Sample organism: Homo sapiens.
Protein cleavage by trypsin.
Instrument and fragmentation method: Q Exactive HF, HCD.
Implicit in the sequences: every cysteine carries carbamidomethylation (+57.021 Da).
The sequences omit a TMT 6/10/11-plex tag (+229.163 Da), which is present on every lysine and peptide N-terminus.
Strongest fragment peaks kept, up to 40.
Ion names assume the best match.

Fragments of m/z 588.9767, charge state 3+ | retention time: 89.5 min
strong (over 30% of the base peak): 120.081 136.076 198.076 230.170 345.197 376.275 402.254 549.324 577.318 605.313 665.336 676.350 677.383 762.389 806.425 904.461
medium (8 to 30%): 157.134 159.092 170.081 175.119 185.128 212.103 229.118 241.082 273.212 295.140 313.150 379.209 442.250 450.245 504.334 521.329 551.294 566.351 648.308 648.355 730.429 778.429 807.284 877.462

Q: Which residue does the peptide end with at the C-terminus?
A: Residue: arginine (R).

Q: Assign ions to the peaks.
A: 762.39 y7+; 676.35 b4+; 345.20 b1+; 904.46 b6+; 120.08 Imm-F; 605.31 b3+; 230.17 cleaved tag; 136.08 Imm-Y; 665.34 y6+; 577.32 a3+; 212.10 int(PN); 442.25 b2+; 648.36 a4+; 229.12 int(LD); 175.12 y1+; 551.29 y5+; 157.13 int(AL-CO); 379.21 y3+; 313.15 int(PNT); 185.13 int(AL); 295.14 int(PNT-H2O); 450.25 y4+; 648.31 y6-NH3+

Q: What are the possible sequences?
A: {"DPYALDVPNTAFGR": 0.99}